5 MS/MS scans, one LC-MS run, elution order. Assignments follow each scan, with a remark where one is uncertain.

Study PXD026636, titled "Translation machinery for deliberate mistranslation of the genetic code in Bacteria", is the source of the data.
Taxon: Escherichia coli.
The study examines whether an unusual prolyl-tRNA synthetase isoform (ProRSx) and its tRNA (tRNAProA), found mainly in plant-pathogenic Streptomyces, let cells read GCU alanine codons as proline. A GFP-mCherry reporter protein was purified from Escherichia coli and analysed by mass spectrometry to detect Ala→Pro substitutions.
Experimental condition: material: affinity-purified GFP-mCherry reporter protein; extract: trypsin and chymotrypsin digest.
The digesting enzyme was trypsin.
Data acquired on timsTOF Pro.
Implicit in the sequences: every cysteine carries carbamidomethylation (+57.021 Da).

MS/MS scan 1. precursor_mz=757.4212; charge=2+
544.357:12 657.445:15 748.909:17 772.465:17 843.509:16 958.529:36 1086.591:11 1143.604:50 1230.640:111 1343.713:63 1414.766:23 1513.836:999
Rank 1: VAISGQDADLAGIKR
Chance of being right: 99%
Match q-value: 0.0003
Annotation:
  544.357 y5
  657.445 y6
  748.909 precursor-NH3 2+
  772.465 y7
  843.509 y8
  958.529 y9
  1086.591 y10
  1143.604 y11
  1230.640 y12
  1343.713 y13
  1414.766 y14
  1513.836 precursor

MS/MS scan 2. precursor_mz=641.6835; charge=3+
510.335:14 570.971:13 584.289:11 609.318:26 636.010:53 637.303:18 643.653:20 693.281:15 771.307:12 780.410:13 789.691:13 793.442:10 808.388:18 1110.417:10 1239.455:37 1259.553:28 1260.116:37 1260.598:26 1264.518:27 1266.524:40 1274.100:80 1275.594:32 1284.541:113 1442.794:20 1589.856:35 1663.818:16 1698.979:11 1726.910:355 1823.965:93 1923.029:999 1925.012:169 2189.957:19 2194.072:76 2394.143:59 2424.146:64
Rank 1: VPHFGYADRIQEIHIK
Chance of being right: 90%
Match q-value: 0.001
Annotation:
  510.335 y4
  636.010 precursor-NH3 3+
  1442.794 y12
  1589.856 y13
  1663.818 b14
  1726.910 y14
  1823.965 y15
  1923.029 precursor

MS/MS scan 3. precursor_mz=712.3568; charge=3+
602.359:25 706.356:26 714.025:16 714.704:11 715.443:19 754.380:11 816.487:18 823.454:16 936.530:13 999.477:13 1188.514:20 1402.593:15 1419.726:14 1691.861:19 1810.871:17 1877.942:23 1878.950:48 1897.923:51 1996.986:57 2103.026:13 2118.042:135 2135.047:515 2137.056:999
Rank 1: EQWGKLTDDDMTIIEGKR
Chance of being right: 90%
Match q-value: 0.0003
Annotation:
  602.359 y5
  706.356 precursor-H2O 3+
  715.443 y6
  816.487 y7
  1188.514 b10
  1402.593 b12-H2O
  1691.861 y15
  1877.942 y16
  1878.950 y16 iso1
  2135.047 precursor

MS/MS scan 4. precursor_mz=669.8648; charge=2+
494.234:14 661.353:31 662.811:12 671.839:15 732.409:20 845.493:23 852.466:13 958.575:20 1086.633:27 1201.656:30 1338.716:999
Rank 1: HDQLLMLIAER
Chance of being right: 90%
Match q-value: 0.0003
Annotation:
  494.234 b4
  661.353 precursor-NH3 2+
  732.409 y6
  845.493 y7
  958.575 y8
  1086.633 y9
  1201.656 y10
  1338.716 precursor

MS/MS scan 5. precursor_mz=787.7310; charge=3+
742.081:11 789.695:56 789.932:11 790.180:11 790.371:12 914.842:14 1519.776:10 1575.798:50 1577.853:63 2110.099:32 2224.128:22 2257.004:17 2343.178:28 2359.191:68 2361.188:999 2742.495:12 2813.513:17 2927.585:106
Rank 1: HNTLGTEFKAWLEEEMGIKK
Chance of being right: 60%
Annotation:
  2110.099 y18
  2224.128 y19
  2361.188 precursor